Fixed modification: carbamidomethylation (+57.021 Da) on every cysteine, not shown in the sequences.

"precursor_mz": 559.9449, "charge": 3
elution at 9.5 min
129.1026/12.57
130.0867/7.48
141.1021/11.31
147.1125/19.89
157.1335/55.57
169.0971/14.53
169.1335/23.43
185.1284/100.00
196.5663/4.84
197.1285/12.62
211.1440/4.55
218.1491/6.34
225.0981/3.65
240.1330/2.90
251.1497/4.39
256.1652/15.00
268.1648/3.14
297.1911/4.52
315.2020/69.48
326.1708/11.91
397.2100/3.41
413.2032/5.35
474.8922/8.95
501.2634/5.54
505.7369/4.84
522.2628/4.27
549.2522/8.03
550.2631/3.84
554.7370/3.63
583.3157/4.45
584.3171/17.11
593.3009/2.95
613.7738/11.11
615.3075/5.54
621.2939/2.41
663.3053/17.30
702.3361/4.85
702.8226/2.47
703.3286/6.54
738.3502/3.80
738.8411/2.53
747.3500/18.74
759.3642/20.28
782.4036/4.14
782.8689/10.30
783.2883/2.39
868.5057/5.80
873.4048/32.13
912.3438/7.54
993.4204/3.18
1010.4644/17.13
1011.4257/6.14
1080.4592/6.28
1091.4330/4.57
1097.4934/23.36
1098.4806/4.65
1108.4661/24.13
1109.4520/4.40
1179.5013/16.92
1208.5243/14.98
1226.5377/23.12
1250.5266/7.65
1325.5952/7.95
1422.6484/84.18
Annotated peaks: y1 (147.1125); y2 (218.1491); y3 (315.2020); y5 (501.2634); y6 (615.3075); y7 (702.3361); y8 (759.3642); y9 (873.4048); y10 (1010.4644); y10++ (505.7369); y11 (1097.4934); y11++ (549.2522); y12 (1226.5377); y12++ (613.7738); y13 (1325.5952); y13++ (663.3053); y14 (1422.6484); y14+++ (474.8922); y15++ (747.3500); y16++ (782.8689); b2 (185.1284); b3 (256.1652); y1-H2O (129.1026); y1-NH3 (130.0867); y3-H2O (297.1911); y11-NH3 (1080.4592); y12-H2O (1208.5243); y14-H2O++ (702.8226); y15-H2O++ (738.3502); y15-NH3++ (738.8411); a2 (157.1335); int. AP-CO (141.1021); int. AP (169.0971); int. PV-CO (169.1335); int. PV (197.1285); int. SH (225.0981); int. AAP (240.1330); int. APV (268.1648); int. PVE (326.1708); int. APVE (397.2100); int. PVES (413.2032); int. PVESH (550.2631)
Leading candidate: IAAPVESHNGSNGEPAK (99%)
Mods: none; Precursor error: +0.6 ppm; Protein: Phenylalanine ammonia-lyase (SMACR_05651, A0A8S8ZFE3); Residues: 324-340; Observed mass: 1676.813 Da

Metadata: The sample was prepared from Sordaria macrospora. The protease used was trypsin.